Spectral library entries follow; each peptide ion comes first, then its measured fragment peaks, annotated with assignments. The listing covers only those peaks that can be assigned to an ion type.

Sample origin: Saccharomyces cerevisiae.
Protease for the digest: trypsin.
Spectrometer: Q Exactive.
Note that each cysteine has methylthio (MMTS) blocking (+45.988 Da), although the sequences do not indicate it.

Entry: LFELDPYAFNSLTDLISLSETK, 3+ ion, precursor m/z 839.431
201.123 / 15 <internal SL>
233.129 / 9 <internal PY-CO>
233.164 / 72 <a2+>
248.159 / 28 <y2+>
261.123 / 7 <internal PY>
261.159 / 49 <b2+>
277.117 / 8 <internal FE>
332.159 / 10 <internal PYA>
390.200 / 36 <b3+>
464.233 / 52 <y4+>
505.229 / 16 <internal FELD>
577.317 / 29 <y5+>
618.307 / 32 <b5+>
664.347 / 92 <y6+>
777.432 / 58 <y7+>
890.517 / 28 <y8+>
949.463 / 37 <b8+>
1005.539 / 38 <y9+>
1096.529 / 10 <b9+>
1106.591 / 100 <y10+>
Reliability: 99%